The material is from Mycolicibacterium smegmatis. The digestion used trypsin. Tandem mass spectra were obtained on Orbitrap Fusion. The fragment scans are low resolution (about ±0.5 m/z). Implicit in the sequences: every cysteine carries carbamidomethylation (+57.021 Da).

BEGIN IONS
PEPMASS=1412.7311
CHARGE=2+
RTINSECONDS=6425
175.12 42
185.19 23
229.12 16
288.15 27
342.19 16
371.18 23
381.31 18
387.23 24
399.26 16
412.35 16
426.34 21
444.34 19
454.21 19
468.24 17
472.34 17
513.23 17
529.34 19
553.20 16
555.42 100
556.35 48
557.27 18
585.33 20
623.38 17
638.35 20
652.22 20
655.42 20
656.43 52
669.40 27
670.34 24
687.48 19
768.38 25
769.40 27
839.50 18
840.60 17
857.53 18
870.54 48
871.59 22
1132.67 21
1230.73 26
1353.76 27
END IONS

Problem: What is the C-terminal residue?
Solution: Arginine, i.e. R.

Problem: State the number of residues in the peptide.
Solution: 27 residues.

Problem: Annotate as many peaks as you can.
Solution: y1 (175.12), y2 (288.15), y3 (387.23), y5 (555.42), y6 (656.43), y8 (870.54), y10 (1132.67), b2 (185.19), b4 (371.18), b5 (472.34), b7 (687.48), b9 (857.53), y6-H2O (638.35), b5-H2O (454.21), b7-H2O (669.40), b8-H2O (768.38), b9-H2O (839.50), a5 (444.34), b8-NH3 or y7 (769.40), y5 isotope (556.35), y8 isotope (871.59)

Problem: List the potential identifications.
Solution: ALADTNTVAVSMIGQGYFDTLTPAVLR
Confidence: very strong, 99%

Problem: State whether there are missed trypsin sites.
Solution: No site was missed.

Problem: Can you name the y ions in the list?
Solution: y1, y2, y3, y5, y6, y8 and y10.

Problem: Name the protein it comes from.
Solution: Glycine dehydrogenase (decarboxylating) (gcvP, A0QYF7), residues 79 to 105.

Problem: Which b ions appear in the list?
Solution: b2, b4, b5, b7 and b9.